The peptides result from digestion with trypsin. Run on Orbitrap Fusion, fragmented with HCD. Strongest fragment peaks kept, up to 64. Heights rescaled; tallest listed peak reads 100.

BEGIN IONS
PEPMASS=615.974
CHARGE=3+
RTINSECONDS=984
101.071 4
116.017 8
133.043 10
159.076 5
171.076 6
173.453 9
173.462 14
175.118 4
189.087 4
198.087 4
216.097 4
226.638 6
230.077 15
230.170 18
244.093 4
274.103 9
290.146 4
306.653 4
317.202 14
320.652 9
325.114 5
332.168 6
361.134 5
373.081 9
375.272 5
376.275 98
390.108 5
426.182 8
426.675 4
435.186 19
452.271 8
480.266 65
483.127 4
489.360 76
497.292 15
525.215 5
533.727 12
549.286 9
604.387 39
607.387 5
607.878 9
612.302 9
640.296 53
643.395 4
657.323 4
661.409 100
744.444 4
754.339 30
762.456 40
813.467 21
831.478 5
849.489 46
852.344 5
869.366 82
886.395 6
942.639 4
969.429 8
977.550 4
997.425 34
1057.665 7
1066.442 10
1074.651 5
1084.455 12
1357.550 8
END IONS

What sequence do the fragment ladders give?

Given a precursor m/z of 615.974 and a charge of 3+, the neutral mass equals 1844.900 Da.

y series, reading in from the C-terminus, initial value water plus a proton (19.018):
y1 376.275: +357.257 = K(+229.16)
y2 489.360: +113.085 = L/I
y3 604.387: +115.027 = D
y4 661.409: +57.022 = G
y5 762.456: +101.047 = T
y6 849.489: +87.033 = S
y7 977.550: +128.061 = Q
Spacing between the final y ion and MH+: 868.36 = unidentified residues

b fragments, read from the N-terminus, starting with one proton (1.007):
b1 317.202: +316.195 = S with the terminal +229.16
b2 480.266: +163.064 = Y
b3 640.296: +160.030 = C(+57.02)
b4 754.339: +114.043 = N
b5 869.366: +115.027 = D
b6 997.425: +128.059 = Q
b7 1084.455: +87.030 = S
b? 1357.550: +273.095 = possibly C(+57.02) + L/I, or S + W
Spacing between the final b ion and MH+ minus water: 470.35 = possibly K(+229.16) + L/I

Match = [TMT6plex]-SYC[Carbamidomethyl]NDQSTGDIK[TMT6plex], mass (calc.) = 1844.898 Da. These steps cannot tell L from I.

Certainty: high, 99%
Assigned peaks: 661.409 y4; 376.275 y1; 869.366 b5; 489.360 y2; 480.266 b2; 640.296 b3; 849.489 y6; 762.456 y5; 604.387 y3; 997.425 b6; 754.339 b4; 230.170 cleaved tag; 230.077 int ND; 317.202 b1; 1084.455 b7; 1066.442 b7-H2O; 133.043 C(cam) immonium; 274.103 int TGD; 612.302 a3; 1357.550 b10; 969.429 a6; 452.271 a2; 171.076 int ST-H2O; 852.344 b5-NH3; 159.076 int TG; 831.478 y6-H2O; 390.108 int C[Carbamidomethyl]ND; 361.134 int STGD; 101.071 Q immonium; 977.550 y7; 744.444 y5-H2O; 643.395 y4-H2O; 198.087 int QS-H2O; 189.087 int ST; 216.097 int QS; 244.093 int DQ